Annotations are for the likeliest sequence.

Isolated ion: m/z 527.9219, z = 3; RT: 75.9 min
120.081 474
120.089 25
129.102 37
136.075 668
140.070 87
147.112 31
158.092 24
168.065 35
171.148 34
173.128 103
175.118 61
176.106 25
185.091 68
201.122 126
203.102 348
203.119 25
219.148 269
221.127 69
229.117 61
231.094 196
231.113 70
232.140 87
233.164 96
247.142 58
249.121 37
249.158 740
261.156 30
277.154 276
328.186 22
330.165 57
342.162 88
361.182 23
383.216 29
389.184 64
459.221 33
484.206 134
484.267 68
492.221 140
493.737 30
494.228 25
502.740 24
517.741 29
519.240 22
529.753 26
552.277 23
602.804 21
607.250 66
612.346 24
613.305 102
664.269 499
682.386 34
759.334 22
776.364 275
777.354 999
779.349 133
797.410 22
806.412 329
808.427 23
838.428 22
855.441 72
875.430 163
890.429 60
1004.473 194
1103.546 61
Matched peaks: 175.118: y1 +R, 383.216: y3 +HA, 484.267: y4 +T, 613.305: y5 +E, 776.364: y6 +Y, 875.430: y7 +V, 1004.473: y8 +E, 502.740: y8++, 1103.546: y9 +V, 552.277: y9++, 602.804: y10++ +T, 231.094: b2 +TE, 158.092: y1-NH3, 759.334: y6-NH3, 493.737: y8-H2O++, 494.228: y8-NH3++, 203.102: a2, 328.186: internal VEV, 330.165: internal TVE, 120.081: F immonium, 136.075: Y immonium
Best hit: TEFTVEVYETHAR
ID confidence: 99%
Not ruled out: none close
PTMs: none; Theoretical neutral mass: 1580.7471 Da; Cleavages seen: 10 of 12; Protein: Leukocyte receptor cluster member 8 (LENG8, Q96PV6); Taxon: Homo sapiens; Observed mass: 1580.744 Da; Order not fixed by the main ion series: T1-E2, H11-A12

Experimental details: Taxonomy: Homo sapiens. Enzymatic digestion was performed using trypsin. The fragments were produced by HCD.